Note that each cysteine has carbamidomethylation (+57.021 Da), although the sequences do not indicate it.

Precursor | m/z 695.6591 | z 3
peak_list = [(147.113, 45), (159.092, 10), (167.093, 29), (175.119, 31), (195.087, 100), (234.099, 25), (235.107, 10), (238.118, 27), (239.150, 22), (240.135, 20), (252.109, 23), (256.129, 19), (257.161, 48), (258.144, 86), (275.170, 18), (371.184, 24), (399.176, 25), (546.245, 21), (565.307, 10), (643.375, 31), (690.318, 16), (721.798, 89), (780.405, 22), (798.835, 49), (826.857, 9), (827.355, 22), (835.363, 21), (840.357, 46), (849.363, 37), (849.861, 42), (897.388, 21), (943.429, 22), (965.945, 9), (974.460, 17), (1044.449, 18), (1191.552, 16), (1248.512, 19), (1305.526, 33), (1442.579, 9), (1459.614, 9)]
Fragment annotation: 147.113 y(1) +K | 275.170 y(2) +Q | 643.375 y(6) | 974.460 y(17)(2+) | 195.087 b(2) +HG | 252.109 b(3) +G | 399.176 b(4) +F | 546.245 b(5) +F | 1442.579 b(12) | 721.798 b(12)(2+) | 798.835 b(14)(2+) +PG | 849.363 b(15)(2+) +T | 257.161 y(2)-H2O | 258.144 y(2)-NH3 | 965.945 y(17)-NH3(2+) | 234.099 b(3)-H2O | 840.357 b(15)-H2O(2+) | 897.388 b(16)-NH3(2+) | 167.093 a(2) | 371.184 a(4) | 235.107 FS internal | 238.118 PGT-H2O internal | 256.129 PGT internal | 849.861 b(15)(2+) iso1
Hits: {"HGGFFSCTDRYNPGTLQK": "almost certain"}
Modified residues: only the fixed ones | Monoisotopic mass: 2083.9534 Da | Precursor error: +1.0 ppm | Intensity explained: 74% | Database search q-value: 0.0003 | Measured neutral mass: 2083.955 Da | Residues whose order the peaks leave open: S6-N12, P13-G14

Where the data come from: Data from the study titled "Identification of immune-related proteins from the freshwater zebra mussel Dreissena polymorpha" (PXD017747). The sample was sourced from Dreissena polymorpha. Hemolymph centrifuged into hemocytes (Tri-reagent extraction) and plasma (acetone precipitation); short SDS-PAGE migration, single band, trypsin digestion; nanoLC C18 90 min gradient, Q Exactive HF data-dependent Top20, spectral counting. Proteins were subjected to digestion with trypsin. Analysis was carried out on Q Exactive HF.